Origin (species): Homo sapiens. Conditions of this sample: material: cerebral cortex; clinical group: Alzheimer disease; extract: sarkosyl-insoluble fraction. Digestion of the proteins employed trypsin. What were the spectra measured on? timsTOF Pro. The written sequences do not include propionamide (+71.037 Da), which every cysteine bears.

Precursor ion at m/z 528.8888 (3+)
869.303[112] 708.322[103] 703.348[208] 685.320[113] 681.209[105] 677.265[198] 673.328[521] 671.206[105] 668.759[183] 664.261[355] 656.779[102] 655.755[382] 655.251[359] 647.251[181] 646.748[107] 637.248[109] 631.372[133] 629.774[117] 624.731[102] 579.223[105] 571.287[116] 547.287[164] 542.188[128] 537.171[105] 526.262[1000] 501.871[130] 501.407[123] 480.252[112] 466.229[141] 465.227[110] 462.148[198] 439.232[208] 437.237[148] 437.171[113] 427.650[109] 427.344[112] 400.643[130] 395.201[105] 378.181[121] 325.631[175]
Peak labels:
mz,ion
439.232,y3
526.262,y4
637.248,y10++
673.328,y5
677.265,y11-NH3++
Potential peptides:
  TIPIDGDFFSYTR with an iron(III) ion in place of three protons (+52.911 Da); the site is not settled - uncertain
Observed mass: 1583.645 Da